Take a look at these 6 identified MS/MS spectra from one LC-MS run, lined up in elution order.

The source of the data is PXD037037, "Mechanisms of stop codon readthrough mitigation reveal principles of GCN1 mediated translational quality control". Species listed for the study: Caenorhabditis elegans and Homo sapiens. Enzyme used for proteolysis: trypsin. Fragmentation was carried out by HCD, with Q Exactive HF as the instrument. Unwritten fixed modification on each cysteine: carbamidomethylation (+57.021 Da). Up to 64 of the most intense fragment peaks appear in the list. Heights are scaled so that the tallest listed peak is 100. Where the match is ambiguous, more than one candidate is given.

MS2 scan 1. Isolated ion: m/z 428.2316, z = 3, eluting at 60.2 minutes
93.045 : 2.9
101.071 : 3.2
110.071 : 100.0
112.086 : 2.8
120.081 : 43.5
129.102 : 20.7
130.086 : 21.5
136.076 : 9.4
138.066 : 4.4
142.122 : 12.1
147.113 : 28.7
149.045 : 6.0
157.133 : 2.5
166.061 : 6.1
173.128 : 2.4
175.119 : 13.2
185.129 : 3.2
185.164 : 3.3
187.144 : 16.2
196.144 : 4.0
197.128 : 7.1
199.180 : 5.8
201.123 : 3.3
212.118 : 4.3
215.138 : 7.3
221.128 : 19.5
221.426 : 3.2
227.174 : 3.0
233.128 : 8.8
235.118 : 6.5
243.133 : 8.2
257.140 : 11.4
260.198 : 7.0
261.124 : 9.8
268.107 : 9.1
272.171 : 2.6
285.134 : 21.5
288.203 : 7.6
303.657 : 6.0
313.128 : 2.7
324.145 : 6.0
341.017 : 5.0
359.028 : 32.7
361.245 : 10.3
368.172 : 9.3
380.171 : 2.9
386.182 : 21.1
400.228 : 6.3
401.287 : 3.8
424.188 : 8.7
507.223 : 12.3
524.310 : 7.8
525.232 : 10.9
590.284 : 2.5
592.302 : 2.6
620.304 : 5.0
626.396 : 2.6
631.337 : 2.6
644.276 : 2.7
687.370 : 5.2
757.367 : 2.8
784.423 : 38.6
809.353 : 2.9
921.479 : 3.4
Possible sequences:
* ITFHPYYTIK (prob. 0.99)
Monoisotopic mass: 1281.6758 Da; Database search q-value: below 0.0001; Residues whose order the peaks leave open: I1-T2
Fragment matches:
93.045 : 2.9 (n/a)
101.071 : 3.2 (n/a)
110.071 : 100.0 (H immonium)
112.086 : 2.8 (n/a)
120.081 : 43.5 (F immonium)
129.102 : 20.7 (y1-H2O)
130.086 : 21.5 (y1-NH3)
136.076 : 9.4 (Y immonium)
138.066 : 4.4 (n/a)
142.122 : 12.1 (n/a)
147.113 : 28.7 (y1)
149.045 : 6.0 (n/a)
157.133 : 2.5 (n/a)
166.061 : 6.1 (n/a)
173.128 : 2.4 (n/a)
175.119 : 13.2 (n/a)
185.129 : 3.2 (n/a)
185.164 : 3.3 (n/a)
187.144 : 16.2 (a2)
196.144 : 4.0 (n/a)
197.128 : 7.1 (b2-H2O)
199.180 : 5.8 (n/a)
201.123 : 3.3 (n/a)
212.118 : 4.3 (n/a)
215.138 : 7.3 (b2)
221.128 : 19.5 (n/a)
221.426 : 3.2 (n/a)
227.174 : 3.0 (n/a)
233.128 : 8.8 (PY-CO internal)
235.118 : 6.5 (HP internal)
243.133 : 8.2 (n/a)
257.140 : 11.4 (FH-CO internal)
260.198 : 7.0 (y2)
261.124 : 9.8 (PY internal)
268.107 : 9.1 (n/a)
272.171 : 2.6 (n/a)
285.134 : 21.5 (FH internal)
288.203 : 7.6 (n/a)
303.657 : 6.0 (n/a)
313.128 : 2.7 (n/a)
324.145 : 6.0 (n/a)
341.017 : 5.0 (n/a)
359.028 : 32.7 (n/a)
361.245 : 10.3 (y3)
368.172 : 9.3 (TFH-H2O internal)
380.171 : 2.9 (n/a)
386.182 : 21.1 (TFH internal)
400.228 : 6.3 (n/a)
401.287 : 3.8 (n/a)
424.188 : 8.7 (PYY internal)
507.223 : 12.3 (n/a)
524.310 : 7.8 (y4)
525.232 : 10.9 (PYYT internal)
590.284 : 2.5 (n/a)
592.302 : 2.6 (n/a)
620.304 : 5.0 (n/a)
626.396 : 2.6 (n/a)
631.337 : 2.6 (n/a)
644.276 : 2.7 (n/a)
687.370 : 5.2 (y5)
757.367 : 2.8 (n/a)
784.423 : 38.6 (y6)
809.353 : 2.9 (n/a)
921.479 : 3.4 (y7)

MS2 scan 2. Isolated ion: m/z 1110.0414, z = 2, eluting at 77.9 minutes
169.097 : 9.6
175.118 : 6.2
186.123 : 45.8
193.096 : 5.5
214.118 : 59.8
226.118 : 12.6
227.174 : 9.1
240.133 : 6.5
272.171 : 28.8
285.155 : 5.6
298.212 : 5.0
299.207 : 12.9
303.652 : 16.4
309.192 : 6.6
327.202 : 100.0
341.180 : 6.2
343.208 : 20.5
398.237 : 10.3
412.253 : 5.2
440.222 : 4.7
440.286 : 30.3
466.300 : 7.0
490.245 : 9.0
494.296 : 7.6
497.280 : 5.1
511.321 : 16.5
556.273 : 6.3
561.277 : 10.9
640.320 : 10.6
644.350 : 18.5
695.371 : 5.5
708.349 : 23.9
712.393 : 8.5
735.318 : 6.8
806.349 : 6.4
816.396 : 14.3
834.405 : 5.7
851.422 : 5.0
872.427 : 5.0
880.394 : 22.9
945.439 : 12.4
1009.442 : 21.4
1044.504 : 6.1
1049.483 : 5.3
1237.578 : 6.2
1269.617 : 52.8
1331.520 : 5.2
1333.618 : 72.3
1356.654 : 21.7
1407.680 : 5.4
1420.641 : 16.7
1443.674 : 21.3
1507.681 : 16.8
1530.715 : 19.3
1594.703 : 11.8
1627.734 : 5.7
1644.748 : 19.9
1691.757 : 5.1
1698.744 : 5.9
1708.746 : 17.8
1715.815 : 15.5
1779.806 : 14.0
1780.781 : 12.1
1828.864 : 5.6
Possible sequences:
* NVLLANSSSPQVEGDFAM(ox)APR (prob. 0.99)
Monoisotopic mass: 2218.0688 Da; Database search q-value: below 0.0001; Residues whose order the peaks leave open: N1-V2, P10-V12, G14-D15
Fragment matches:
169.097 : 9.6 (AP internal)
175.118 : 6.2 (y1)
186.123 : 45.8 (a2)
193.096 : 5.5 (n/a)
214.118 : 59.8 (b2)
226.118 : 12.6 (PQ internal)
227.174 : 9.1 (LL internal)
240.133 : 6.5 (n/a)
272.171 : 28.8 (y2)
285.155 : 5.6 (n/a)
298.212 : 5.0 (LLA internal)
299.207 : 12.9 (a3)
303.652 : 16.4 (n/a)
309.192 : 6.6 (b3-H2O)
327.202 : 100.0 (b3)
341.180 : 6.2 (n/a)
343.208 : 20.5 (y3)
398.237 : 10.3 (n/a)
412.253 : 5.2 (LLAN internal)
440.222 : 4.7 (n/a)
440.286 : 30.3 (b4)
466.300 : 7.0 (n/a)
490.245 : 9.0 (y4)
494.296 : 7.6 (b5-NH3)
497.280 : 5.1 (y5-CH4SO)
511.321 : 16.5 (b5)
556.273 : 6.3 (n/a)
561.277 : 10.9 (y5)
640.320 : 10.6 (n/a)
644.350 : 18.5 (y6-CH4SO)
695.371 : 5.5 (b7-NH3)
708.349 : 23.9 (y6)
712.393 : 8.5 (b7)
735.318 : 6.8 (n/a)
806.349 : 6.4 (y7-NH3)
816.396 : 14.3 (y8-CH4SO)
834.405 : 5.7 (n/a)
851.422 : 5.0 (n/a)
872.427 : 5.0 (n/a)
880.394 : 22.9 (y8)
945.439 : 12.4 (y9-CH4SO)
1009.442 : 21.4 (y9)
1044.504 : 6.1 (y20-NH3++)
1049.483 : 5.3 (n/a)
1237.578 : 6.2 (n/a)
1269.617 : 52.8 (y12-CH4SO)
1331.520 : 5.2 (n/a)
1333.618 : 72.3 (y12)
1356.654 : 21.7 (y13-CH4SO)
1407.680 : 5.4 (n/a)
1420.641 : 16.7 (y13)
1443.674 : 21.3 (y14-CH4SO)
1507.681 : 16.8 (y14)
1530.715 : 19.3 (y15-CH4SO)
1594.703 : 11.8 (y15)
1627.734 : 5.7 (n/a)
1644.748 : 19.9 (y16-CH4SO)
1691.757 : 5.1 (n/a)
1698.744 : 5.9 (n/a)
1708.746 : 17.8 (y16)
1715.815 : 15.5 (n/a)
1779.806 : 14.0 (y17)
1780.781 : 12.1 (n/a)
1828.864 : 5.6 (n/a)

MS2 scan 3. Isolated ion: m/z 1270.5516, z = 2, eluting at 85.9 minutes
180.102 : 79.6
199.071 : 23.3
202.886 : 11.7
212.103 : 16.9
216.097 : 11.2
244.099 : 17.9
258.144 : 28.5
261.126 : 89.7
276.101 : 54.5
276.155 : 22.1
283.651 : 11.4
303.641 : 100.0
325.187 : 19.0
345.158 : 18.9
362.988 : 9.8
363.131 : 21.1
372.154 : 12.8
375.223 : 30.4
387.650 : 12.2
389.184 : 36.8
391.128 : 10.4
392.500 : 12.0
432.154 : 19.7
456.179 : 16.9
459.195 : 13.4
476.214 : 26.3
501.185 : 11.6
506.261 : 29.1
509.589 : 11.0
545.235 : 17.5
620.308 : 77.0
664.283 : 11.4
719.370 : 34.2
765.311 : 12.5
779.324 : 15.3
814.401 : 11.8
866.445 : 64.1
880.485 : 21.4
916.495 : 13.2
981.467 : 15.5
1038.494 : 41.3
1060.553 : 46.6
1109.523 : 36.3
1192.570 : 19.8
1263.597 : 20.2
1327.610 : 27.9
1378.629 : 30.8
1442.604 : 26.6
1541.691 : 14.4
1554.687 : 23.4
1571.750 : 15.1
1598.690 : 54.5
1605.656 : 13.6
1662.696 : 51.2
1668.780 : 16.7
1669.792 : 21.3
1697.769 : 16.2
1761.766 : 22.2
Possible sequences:
* IM(ox)QSSSEVGYDAM(ox)AGDFVNMVEK (prob. 0.99)
Monoisotopic mass: 2539.0917 Da; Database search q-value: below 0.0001; Residues whose order the peaks leave open: I1-M2, S5-E7, G9-Y10, A12-M13, E22-K23
Fragment matches:
180.102 : 79.6 (n/a)
199.071 : 23.3 (n/a)
202.886 : 11.7 (n/a)
212.103 : 16.9 (n/a)
216.097 : 11.2 (QS internal)
244.099 : 17.9 (n/a)
258.144 : 28.5 (y2-H2O)
261.126 : 89.7 (b2)
276.101 : 54.5 (M(ox)Q internal)
276.155 : 22.1 (y2)
283.651 : 11.4 (n/a)
303.641 : 100.0 (n/a)
325.187 : 19.0 (b3-CH4SO)
345.158 : 18.9 (VNM internal)
362.988 : 9.8 (n/a)
363.131 : 21.1 (M(ox)QS internal)
372.154 : 12.8 (b3-NH3)
375.223 : 30.4 (y3)
387.650 : 12.2 (n/a)
389.184 : 36.8 (b3)
391.128 : 10.4 (M(ox)AGD internal)
392.500 : 12.0 (n/a)
432.154 : 19.7 (n/a)
456.179 : 16.9 (n/a)
459.195 : 13.4 (b4-NH3)
476.214 : 26.3 (b4)
501.185 : 11.6 (n/a)
506.261 : 29.1 (y4)
509.589 : 11.0 (n/a)
545.235 : 17.5 (b5-H2O)
620.308 : 77.0 (y5)
664.283 : 11.4 (n/a)
719.370 : 34.2 (y6)
765.311 : 12.5 (n/a)
779.324 : 15.3 (b7)
814.401 : 11.8 (n/a)
866.445 : 64.1 (y7)
880.485 : 21.4 (n/a)
916.495 : 13.2 (n/a)
981.467 : 15.5 (y8)
1038.494 : 41.3 (y9)
1060.553 : 46.6 (n/a)
1109.523 : 36.3 (y10)
1192.570 : 19.8 (y11-CH4SO)
1263.597 : 20.2 (y12-CH4SO)
1327.610 : 27.9 (y12)
1378.629 : 30.8 (y13-CH4SO)
1442.604 : 26.6 (y13)
1541.691 : 14.4 (y14-CH4SO)
1554.687 : 23.4 (n/a)
1571.750 : 15.1 (n/a)
1598.690 : 54.5 (n/a)
1605.656 : 13.6 (n/a)
1662.696 : 51.2 (y15)
1668.780 : 16.7 (n/a)
1669.792 : 21.3 (n/a)
1697.769 : 16.2 (y16-CH4SO)
1761.766 : 22.2 (y16)

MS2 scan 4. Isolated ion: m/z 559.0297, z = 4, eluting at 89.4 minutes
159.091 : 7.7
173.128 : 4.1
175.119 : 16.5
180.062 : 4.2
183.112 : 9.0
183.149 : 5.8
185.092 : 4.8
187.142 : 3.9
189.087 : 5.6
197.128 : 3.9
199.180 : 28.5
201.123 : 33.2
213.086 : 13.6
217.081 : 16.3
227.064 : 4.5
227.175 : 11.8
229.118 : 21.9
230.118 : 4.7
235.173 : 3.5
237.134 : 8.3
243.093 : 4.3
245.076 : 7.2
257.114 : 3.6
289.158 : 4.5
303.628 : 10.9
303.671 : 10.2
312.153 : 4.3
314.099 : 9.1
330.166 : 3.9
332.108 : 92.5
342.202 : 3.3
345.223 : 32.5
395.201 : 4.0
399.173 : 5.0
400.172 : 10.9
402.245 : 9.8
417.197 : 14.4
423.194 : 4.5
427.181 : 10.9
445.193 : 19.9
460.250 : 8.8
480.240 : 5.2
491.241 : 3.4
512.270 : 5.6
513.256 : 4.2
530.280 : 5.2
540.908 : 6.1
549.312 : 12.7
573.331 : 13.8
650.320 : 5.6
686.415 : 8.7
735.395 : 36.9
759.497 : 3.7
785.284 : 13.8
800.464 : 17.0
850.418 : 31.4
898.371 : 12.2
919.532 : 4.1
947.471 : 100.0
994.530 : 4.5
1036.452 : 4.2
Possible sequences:
* VHNGM(ox)DDLILDGHNILDGLR (prob. 0.99)
Monoisotopic mass: 2232.0957 Da; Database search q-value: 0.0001; Residues whose order the peaks leave open: V1-H2, N3-D7, I9-D11, G12-H13, G18-L19
Fragment matches:
159.091 : 7.7 (n/a)
173.128 : 4.1 (n/a)
175.119 : 16.5 (y1)
180.062 : 4.2 (n/a)
183.112 : 9.0 (n/a)
183.149 : 5.8 (n/a)
185.092 : 4.8 (n/a)
187.142 : 3.9 (n/a)
189.087 : 5.6 (n/a)
197.128 : 3.9 (n/a)
199.180 : 28.5 (n/a)
201.123 : 33.2 (n/a)
213.086 : 13.6 (n/a)
217.081 : 16.3 (n/a)
227.064 : 4.5 (n/a)
227.175 : 11.8 (n/a)
229.118 : 21.9 (n/a)
230.118 : 4.7 (n/a)
235.173 : 3.5 (n/a)
237.134 : 8.3 (b2)
243.093 : 4.3 (n/a)
245.076 : 7.2 (n/a)
257.114 : 3.6 (n/a)
289.158 : 4.5 (n/a)
303.628 : 10.9 (n/a)
303.671 : 10.2 (n/a)
312.153 : 4.3 (n/a)
314.099 : 9.1 (n/a)
330.166 : 3.9 (n/a)
332.108 : 92.5 (n/a)
342.202 : 3.3 (n/a)
345.223 : 32.5 (y3)
395.201 : 4.0 (n/a)
399.173 : 5.0 (n/a)
400.172 : 10.9 (n/a)
402.245 : 9.8 (n/a)
417.197 : 14.4 (n/a)
423.194 : 4.5 (n/a)
427.181 : 10.9 (n/a)
445.193 : 19.9 (n/a)
460.250 : 8.8 (y4)
480.240 : 5.2 (n/a)
491.241 : 3.4 (n/a)
512.270 : 5.6 (n/a)
513.256 : 4.2 (n/a)
530.280 : 5.2 (n/a)
540.908 : 6.1 (n/a)
549.312 : 12.7 (n/a)
573.331 : 13.8 (y5)
650.320 : 5.6 (n/a)
686.415 : 8.7 (y6)
735.395 : 36.9 (n/a)
759.497 : 3.7 (n/a)
785.284 : 13.8 (b7)
800.464 : 17.0 (y7)
850.418 : 31.4 (n/a)
898.371 : 12.2 (b8)
919.532 : 4.1 (n/a)
947.471 : 100.0 (n/a)
994.530 : 4.5 (y9)
1036.452 : 4.2 (n/a)

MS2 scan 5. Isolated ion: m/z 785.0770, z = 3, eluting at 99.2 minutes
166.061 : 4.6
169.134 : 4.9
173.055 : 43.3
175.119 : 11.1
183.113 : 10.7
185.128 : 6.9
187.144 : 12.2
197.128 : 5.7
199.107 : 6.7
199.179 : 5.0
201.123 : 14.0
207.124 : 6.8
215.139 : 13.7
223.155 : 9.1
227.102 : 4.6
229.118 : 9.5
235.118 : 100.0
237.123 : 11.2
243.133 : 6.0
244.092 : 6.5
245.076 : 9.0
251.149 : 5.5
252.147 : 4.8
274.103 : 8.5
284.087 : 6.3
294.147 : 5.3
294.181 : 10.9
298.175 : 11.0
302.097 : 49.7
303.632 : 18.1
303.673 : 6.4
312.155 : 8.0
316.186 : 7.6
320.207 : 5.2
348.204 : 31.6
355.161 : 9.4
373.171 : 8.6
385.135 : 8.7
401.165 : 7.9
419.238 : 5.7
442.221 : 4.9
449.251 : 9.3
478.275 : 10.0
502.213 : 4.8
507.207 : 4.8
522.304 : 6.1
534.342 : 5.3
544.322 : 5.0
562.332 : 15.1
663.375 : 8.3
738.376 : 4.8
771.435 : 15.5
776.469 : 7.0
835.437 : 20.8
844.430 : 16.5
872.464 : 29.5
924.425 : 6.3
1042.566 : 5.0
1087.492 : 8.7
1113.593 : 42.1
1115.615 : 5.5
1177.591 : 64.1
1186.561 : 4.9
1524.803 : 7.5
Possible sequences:
* GDEVTITLPHIPGSTPPM(ox)TVFK (prob. 0.90)
Monoisotopic mass: 2352.2035 Da; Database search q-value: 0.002; Residues whose order the peaks leave open: G1-D2, I6-L8, P9-I11, P12-T15, P17-T19, F21-K22
Fragment matches:
166.061 : 4.6 (n/a)
169.134 : 4.9 (n/a)
173.055 : 43.3 (b2)
175.119 : 11.1 (n/a)
183.113 : 10.7 (n/a)
185.128 : 6.9 (n/a)
187.144 : 12.2 (n/a)
197.128 : 5.7 (y3++)
199.107 : 6.7 (n/a)
199.179 : 5.0 (n/a)
201.123 : 14.0 (n/a)
207.124 : 6.8 (n/a)
215.139 : 13.7 (n/a)
223.155 : 9.1 (n/a)
227.102 : 4.6 (n/a)
229.118 : 9.5 (n/a)
235.118 : 100.0 (n/a)
237.123 : 11.2 (n/a)
243.133 : 6.0 (n/a)
244.092 : 6.5 (n/a)
245.076 : 9.0 (n/a)
251.149 : 5.5 (n/a)
252.147 : 4.8 (n/a)
274.103 : 8.5 (a3)
284.087 : 6.3 (b3-H2O)
294.147 : 5.3 (n/a)
294.181 : 10.9 (y2)
298.175 : 11.0 (TIT-H2O internal)
302.097 : 49.7 (b3)
303.632 : 18.1 (n/a)
303.673 : 6.4 (n/a)
312.155 : 8.0 (n/a)
316.186 : 7.6 (TIT internal)
320.207 : 5.2 (n/a)
348.204 : 31.6 (LPH internal)
355.161 : 9.4 (n/a)
373.171 : 8.6 (a4)
385.135 : 8.7 (n/a)
401.165 : 7.9 (b4)
419.238 : 5.7 (n/a)
442.221 : 4.9 (n/a)
449.251 : 9.3 (TLPH internal)
478.275 : 10.0 (n/a)
502.213 : 4.8 (b5)
507.207 : 4.8 (n/a)
522.304 : 6.1 (n/a)
534.342 : 5.3 (n/a)
544.322 : 5.0 (n/a)
562.332 : 15.1 (n/a)
663.375 : 8.3 (n/a)
738.376 : 4.8 (y6)
771.435 : 15.5 (y7-CH4SO)
776.469 : 7.0 (n/a)
835.437 : 20.8 (y7)
844.430 : 16.5 (n/a)
872.464 : 29.5 (n/a)
924.425 : 6.3 (n/a)
1042.566 : 5.0 (n/a)
1087.492 : 8.7 (n/a)
1113.593 : 42.1 (y11-CH4SO)
1115.615 : 5.5 (n/a)
1177.591 : 64.1 (y11)
1186.561 : 4.9 (n/a)
1524.803 : 7.5 (y14)

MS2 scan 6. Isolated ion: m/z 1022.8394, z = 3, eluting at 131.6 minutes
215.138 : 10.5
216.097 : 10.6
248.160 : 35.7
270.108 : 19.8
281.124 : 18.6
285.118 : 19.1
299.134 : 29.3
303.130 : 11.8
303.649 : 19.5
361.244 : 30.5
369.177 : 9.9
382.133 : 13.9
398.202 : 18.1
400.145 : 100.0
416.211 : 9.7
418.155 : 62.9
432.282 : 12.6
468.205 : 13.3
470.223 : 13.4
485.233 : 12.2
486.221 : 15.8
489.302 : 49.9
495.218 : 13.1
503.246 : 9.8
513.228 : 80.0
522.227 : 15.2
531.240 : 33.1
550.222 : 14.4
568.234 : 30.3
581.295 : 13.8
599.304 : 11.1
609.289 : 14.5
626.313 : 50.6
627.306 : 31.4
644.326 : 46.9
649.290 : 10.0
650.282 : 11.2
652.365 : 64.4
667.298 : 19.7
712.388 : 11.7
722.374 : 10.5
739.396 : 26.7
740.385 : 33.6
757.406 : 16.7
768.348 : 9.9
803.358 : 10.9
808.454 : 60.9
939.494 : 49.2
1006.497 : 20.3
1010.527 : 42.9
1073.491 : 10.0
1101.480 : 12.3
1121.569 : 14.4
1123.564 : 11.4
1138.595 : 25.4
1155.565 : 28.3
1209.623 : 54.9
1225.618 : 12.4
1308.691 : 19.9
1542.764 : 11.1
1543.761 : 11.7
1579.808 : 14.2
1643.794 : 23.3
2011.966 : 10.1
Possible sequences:
* DSNTILLPSNPGDVTSM(ox)VAQAMGVYGALTK (prob. 0.99)
Monoisotopic mass: 3065.5049 Da; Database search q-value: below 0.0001; Residues whose order the peaks leave open: D1-T4, P8-N10, P11-G12, D13-V14, S16-M17, V18-A19, G23-V24, T29-K30
Fragment matches:
215.138 : 10.5 (TI internal)
216.097 : 10.6 (NT internal)
248.160 : 35.7 (y2)
270.108 : 19.8 (PGD internal)
281.124 : 18.6 (PSN-H2O internal)
285.118 : 19.1 (SNT-H2O internal)
299.134 : 29.3 (PSN internal)
303.130 : 11.8 (SNT internal)
303.649 : 19.5 (n/a)
361.244 : 30.5 (y3)
369.177 : 9.9 (PGDV internal)
382.133 : 13.9 (n/a)
398.202 : 18.1 (n/a)
400.145 : 100.0 (b4-H2O)
416.211 : 9.7 (SNTI internal)
418.155 : 62.9 (b4)
432.282 : 12.6 (y4)
468.205 : 13.3 (n/a)
470.223 : 13.4 (PGDVT internal)
485.233 : 12.2 (n/a)
486.221 : 15.8 (n/a)
489.302 : 49.9 (y5)
495.218 : 13.1 (n/a)
503.246 : 9.8 (a5)
513.228 : 80.0 (b5-H2O)
522.227 : 15.2 (n/a)
531.240 : 33.1 (b5)
550.222 : 14.4 (n/a)
568.234 : 30.3 (PSNPGD internal)
581.295 : 13.8 (n/a)
599.304 : 11.1 (n/a)
609.289 : 14.5 (n/a)
626.313 : 50.6 (b6-H2O)
627.306 : 31.4 (b6-NH3)
644.326 : 46.9 (b6)
649.290 : 10.0 (n/a)
650.282 : 11.2 (n/a)
652.365 : 64.4 (y6)
667.298 : 19.7 (n/a)
712.388 : 11.7 (n/a)
722.374 : 10.5 (n/a)
739.396 : 26.7 (b7-H2O)
740.385 : 33.6 (b7-NH3)
757.406 : 16.7 (b7)
768.348 : 9.9 (n/a)
803.358 : 10.9 (n/a)
808.454 : 60.9 (y8)
939.494 : 49.2 (y9)
1006.497 : 20.3 (y20++)
1010.527 : 42.9 (y10)
1073.491 : 10.0 (n/a)
1101.480 : 12.3 (n/a)
1121.569 : 14.4 (y11-NH3)
1123.564 : 11.4 (y23-CH4SO++)
1138.595 : 25.4 (y11)
1155.565 : 28.3 (y23++)
1209.623 : 54.9 (b12)
1225.618 : 12.4 (n/a)
1308.691 : 19.9 (y13)
1542.764 : 11.1 (y15)
1543.761 : 11.7 (y15 isotope)
1579.808 : 14.2 (y16-CH4SO)
1643.794 : 23.3 (y16)
2011.966 : 10.1 (y20)